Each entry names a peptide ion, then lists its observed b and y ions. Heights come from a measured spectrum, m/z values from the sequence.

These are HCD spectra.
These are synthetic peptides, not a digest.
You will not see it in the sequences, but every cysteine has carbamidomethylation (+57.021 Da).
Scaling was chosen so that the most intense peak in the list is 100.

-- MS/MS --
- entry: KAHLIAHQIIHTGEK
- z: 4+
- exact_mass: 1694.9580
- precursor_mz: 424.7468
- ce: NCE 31
147.11[100] (y(1)+)
286.15[26] (y(5)++)
333.18[33] (y(3)+)
337.20[22] (b(3)+)
354.86[16] (y(9)+++)
386.23[24] (b(7)++)
416.23[40] (y(11)+++)
434.22[85] (y(4)+)
450.28[66] (b(4)+)
463.26[20] (y(8)++)
499.62[44] (y(13)+++)
506.81[17] (b(9)++)
517.29[18] (b(14)+++)
523.29[53] (y(14)+++)
531.79[42] (y(9)++)
563.35[23] (b(10)++)
567.31[47] (y(10)++)
571.28[53] (y(5)+)
623.85[19] (y(11)++)
680.39[15] (y(12)++)
684.37[36] (y(6)+)
797.45[38] (y(7)+)
925.51[18] (y(8)+)

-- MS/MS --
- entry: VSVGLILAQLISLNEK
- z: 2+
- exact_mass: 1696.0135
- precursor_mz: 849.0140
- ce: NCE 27
147.11[6] (y(1)+)
187.11[9] (b(2)+)
343.20[8] (b(4)+)
390.20[14] (y(3)+)
456.28[16] (b(5)+)
503.28[10] (y(4)+)
569.37[10] (b(6)+)
590.31[38] (y(5)+)
703.40[16] (y(6)+)
816.48[20] (y(7)+)
881.55[8] (b(9)+)
944.54[29] (y(8)+)
994.63[9] (b(10)+)
1015.58[67] (y(9)+)
1128.66[100] (y(10)+)
1241.75[38] (y(11)+)
1354.83[7] (y(12)+)
1411.85[24] (y(13)+)

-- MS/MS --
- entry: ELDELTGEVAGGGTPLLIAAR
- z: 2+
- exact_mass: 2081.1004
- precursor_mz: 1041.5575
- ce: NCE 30
175.12[10] (y(1)+)
243.13[9] (b(2)+)
246.16[10] (y(2)+)
317.19[39] (y(3)+)
358.16[33] (b(3)+)
430.28[19] (y(4)+)
487.20[28] (b(4)+)
543.36[9] (y(5)+)
600.29[12] (b(5)+)
656.45[1] (y(6)+)
701.34[9] (b(6)+)
753.50[34] (y(7)+)
758.36[6] (b(7)+)
854.55[7] (y(8)+)
887.40[13] (b(8)+)
911.57[15] (y(9)+)
968.59[24] (y(10)+)
986.47[6] (b(9)+)
1025.61[90] (y(11)+)
1057.50[2] (b(10)+)
1096.65[100] (y(12)+)
1195.72[45] (y(13)+)
1324.76[11] (y(14)+)
1381.78[38] (y(15)+)
1482.83[33] (y(16)+)
1595.91[5] (y(17)+)

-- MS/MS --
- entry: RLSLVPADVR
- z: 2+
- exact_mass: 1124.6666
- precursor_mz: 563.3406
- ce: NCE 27
175.12[4] (y(1)+)
270.19[1] (b(2)+)
274.19[100] (y(2)+)
470.31[1] (b(4)+)
557.30[1] (y(5)+)
569.38[3] (b(5)+)
656.37[1] (y(6)+)
737.47[1] (b(7)+)
769.46[1] (y(7)+)
852.49[86] (b(8)+)
856.49[1] (y(8)+)
951.56[2] (b(9)+)
969.57[2] (y(9)+)

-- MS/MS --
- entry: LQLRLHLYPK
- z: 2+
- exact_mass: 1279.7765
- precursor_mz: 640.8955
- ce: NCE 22
147.11[3] (y(1)+)
242.15[3] (b(2)+)
244.17[96] (y(2)+)
355.23[4] (b(3)+)
381.24[2] (b(6)++)
407.23[17] (y(3)+)
437.78[7] (b(7)++)
519.32[19] (b(8)++)
520.31[6] (y(4)+)
520.32[6] (y(8)++)
567.84[8] (b(9)++)
624.42[2] (b(5)+)
761.48[6] (b(6)+)
874.56[15] (b(7)+)
1037.63[100] (b(8)+)
1039.64[3] (y(8)+)

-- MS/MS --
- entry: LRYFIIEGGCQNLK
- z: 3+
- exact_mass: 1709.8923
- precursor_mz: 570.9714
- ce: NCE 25
147.11[11] (y(1)+)
260.20[4] (y(2)+)
270.19[1] (b(2)+)
290.67[1] (b(4)++)
331.67[7] (y(5)++)
347.21[6] (b(5)++)
360.18[6] (y(6)++)
374.24[6] (y(3)+)
388.69[13] (y(7)++)
403.75[5] (b(6)++)
433.26[1] (b(3)+)
453.21[5] (y(8)++)
468.27[4] (b(7)++)
496.78[1] (b(8)++)
502.30[9] (y(4)+)
509.75[7] (y(9)++)
566.29[1] (y(10)++)
580.32[21] (b(4)+)
662.33[9] (y(5)+)
669.34[1] (b(11)++)
693.41[100] (b(5)+)
719.35[18] (y(6)+)
721.36[1] (y(12)++)
726.36[1] (b(12)++)
776.37[70] (y(7)+)
782.90[1] (b(13)++)
806.49[36] (b(6)+)
905.41[48] (y(8)+)
935.53[12] (b(7)+)
992.56[3] (b(8)+)
1018.50[7] (y(9)+)
1049.58[1] (b(9)+)

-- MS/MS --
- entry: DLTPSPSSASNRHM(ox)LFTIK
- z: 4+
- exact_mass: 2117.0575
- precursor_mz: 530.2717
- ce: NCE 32
147.11[28] (y(1)+)
229.12[75] (b(2)+)
260.20[16] (y(2)+)
330.17[30] (b(3)+)
361.24[8] (y(3)+)
453.25[6] (y(7)++)
508.31[8] (y(4)+)
531.30[73] (y(8)++)
535.61[73] (y(14)+++)
564.62[8] (y(15)+++)
588.32[3] (y(9)++)
596.97[22] (y(16)+++)
621.40[4] (y(5)+)
630.66[10] (y(17)+++)
631.84[21] (y(10)++)
667.36[15] (y(11)++)
668.35[8] (y(18)+++)
710.87[31] (y(12)++)
754.39[41] (y(13)++)
802.91[100] (y(14)++)
846.43[50] (y(15)++)

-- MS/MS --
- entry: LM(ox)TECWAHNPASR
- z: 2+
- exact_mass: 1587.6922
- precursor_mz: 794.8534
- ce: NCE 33
175.12[30] (y(1)+)
261.13[27] (b(2)+)
262.15[11] (y(2)+)
362.17[8] (b(3)+)
430.24[100] (y(4)+)
491.22[8] (b(4)+)
544.28[54] (y(5)+)
549.75[21] (y(9)++)
614.27[12] (y(10)++)
651.25[5] (b(5)+)
664.79[38] (y(11)++)
681.34[77] (y(6)+)
738.31[13] (y(12)++)
752.38[82] (y(7)+)
938.46[50] (y(8)+)
1045.42[6] (b(8)+)
1098.49[42] (y(9)+)
1159.47[9] (b(9)+)
1227.53[19] (y(10)+)
1328.58[51] (y(11)+)

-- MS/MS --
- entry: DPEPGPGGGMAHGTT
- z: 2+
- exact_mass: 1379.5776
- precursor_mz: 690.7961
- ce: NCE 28
120.07[3] (y(1)+)
213.09[32] (b(2)+)
342.13[45] (b(3)+)
415.19[7] (y(4)+)
439.18[3] (b(4)+)
443.20[16] (y(10)++)
471.71[11] (y(11)++)
486.23[5] (y(5)+)
496.20[5] (b(5)+)
520.23[100] (y(12)++)
552.23[4] (b(12)++)
580.74[4] (b(13)++)
584.76[9] (y(13)++)
631.27[7] (b(14)++)
674.29[4] (y(7)+)
788.34[4] (y(9)+)
885.39[16] (y(10)+)
942.41[14] (y(11)+)
966.40[4] (b(11)+)
1039.46[94] (y(12)+)
1168.51[6] (y(13)+)

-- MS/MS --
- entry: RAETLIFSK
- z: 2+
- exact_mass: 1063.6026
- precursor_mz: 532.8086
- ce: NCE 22
147.11[53] (y(1)+)
234.14[100] (y(2)+)
342.71[8] (b(6)++)
357.19[12] (b(3)+)
381.21[62] (y(3)+)
416.24[21] (b(7)++)
494.30[12] (y(4)+)
571.32[22] (b(5)+)
684.40[91] (b(6)+)
708.43[5] (y(6)+)
831.47[76] (b(7)+)
908.51[4] (y(8)+)
918.50[43] (b(8)+)

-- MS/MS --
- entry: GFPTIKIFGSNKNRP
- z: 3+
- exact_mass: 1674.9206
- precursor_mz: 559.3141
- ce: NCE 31
116.07[3] (y(1)+)
205.10[16] (b(2)+)
314.68[2] (y(5)++)
358.20[2] (y(6)++)
386.21[9] (y(3)+)
460.24[9] (y(8)++)
514.31[5] (y(4)+)
516.78[10] (y(9)++)
580.83[26] (y(10)++)
628.35[4] (y(5)+)
637.37[28] (y(11)++)
687.90[42] (y(12)++)
715.38[3] (y(6)+)
736.42[100] (y(13)++)
757.46[3] (b(7)+)
772.41[17] (y(7)+)
919.47[26] (y(8)+)
1032.56[18] (y(9)+)
1160.65[5] (y(10)+)

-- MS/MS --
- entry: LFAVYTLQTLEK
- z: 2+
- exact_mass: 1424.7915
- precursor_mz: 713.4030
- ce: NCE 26
147.11[5] (y(1)+)
261.16[60] (b(2)+)
276.16[10] (y(2)+)
332.20[73] (b(3)+)
389.24[6] (y(3)+)
431.27[20] (b(4)+)
490.29[13] (y(4)+)
498.27[4] (y(8)++)
547.81[2] (y(9)++)
583.33[2] (y(10)++)
594.33[5] (b(5)+)
618.35[11] (y(5)+)
656.86[3] (y(11)++)
695.38[4] (b(6)+)
731.43[17] (y(6)+)
808.46[1] (b(7)+)
832.48[38] (y(7)+)
936.52[1] (b(8)+)
995.54[100] (y(8)+)
1037.57[2] (b(9)+)
1094.61[32] (y(9)+)
1150.65[1] (b(10)+)
1165.65[58] (y(10)+)
1279.69[1] (b(11)+)
1312.71[4] (y(11)+)